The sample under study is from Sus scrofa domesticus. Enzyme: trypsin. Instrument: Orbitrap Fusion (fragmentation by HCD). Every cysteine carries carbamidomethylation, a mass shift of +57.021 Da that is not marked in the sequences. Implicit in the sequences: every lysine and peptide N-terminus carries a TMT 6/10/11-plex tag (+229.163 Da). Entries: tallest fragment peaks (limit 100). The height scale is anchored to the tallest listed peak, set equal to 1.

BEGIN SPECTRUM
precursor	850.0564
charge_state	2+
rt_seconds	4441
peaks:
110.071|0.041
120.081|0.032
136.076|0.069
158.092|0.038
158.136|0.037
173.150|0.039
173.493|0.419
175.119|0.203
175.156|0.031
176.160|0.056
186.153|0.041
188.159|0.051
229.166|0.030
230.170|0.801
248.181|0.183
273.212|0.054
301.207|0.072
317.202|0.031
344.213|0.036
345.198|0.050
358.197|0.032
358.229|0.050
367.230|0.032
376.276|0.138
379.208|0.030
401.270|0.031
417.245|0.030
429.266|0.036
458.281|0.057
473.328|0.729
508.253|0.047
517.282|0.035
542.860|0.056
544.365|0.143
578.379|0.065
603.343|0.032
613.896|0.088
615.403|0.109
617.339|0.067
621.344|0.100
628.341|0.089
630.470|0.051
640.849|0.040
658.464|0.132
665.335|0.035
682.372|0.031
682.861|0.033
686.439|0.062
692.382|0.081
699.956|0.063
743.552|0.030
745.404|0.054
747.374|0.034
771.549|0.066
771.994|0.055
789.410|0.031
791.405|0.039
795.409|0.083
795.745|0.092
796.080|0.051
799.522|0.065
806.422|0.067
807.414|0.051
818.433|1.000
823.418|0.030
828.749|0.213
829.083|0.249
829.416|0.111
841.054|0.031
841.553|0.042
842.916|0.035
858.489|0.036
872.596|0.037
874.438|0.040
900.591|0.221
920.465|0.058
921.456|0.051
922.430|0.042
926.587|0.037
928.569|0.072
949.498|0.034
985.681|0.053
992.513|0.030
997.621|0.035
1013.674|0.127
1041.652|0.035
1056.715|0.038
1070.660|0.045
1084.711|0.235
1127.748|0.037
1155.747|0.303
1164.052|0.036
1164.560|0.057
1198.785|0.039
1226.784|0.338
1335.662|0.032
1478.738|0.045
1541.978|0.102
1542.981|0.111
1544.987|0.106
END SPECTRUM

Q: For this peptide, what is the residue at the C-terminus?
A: The residue is lysine (K).

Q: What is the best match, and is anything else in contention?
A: AKLELAAAPK
P(correct): 0.99

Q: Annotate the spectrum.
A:
intact tag	230.170
a1	273.212
b1	301.207
y1	376.276
y2	473.328
b6²⁺	542.860
y3	544.365
b7²⁺	578.379
b8²⁺	613.896
y4	615.403
a2	630.470
b2	658.464
y5	686.439
y9²⁺	699.956
a3	743.552
b3	771.549
y6	799.522
p-H2O²⁺	841.054
p-H2O²⁺+i	841.553
a4	872.596
b4	900.591
y7	928.569
a5	985.681
b5	1013.674
y8	1041.652
a6	1056.715
b6	1084.711
a7	1127.748
b7	1155.747
a8	1198.785
b8	1226.784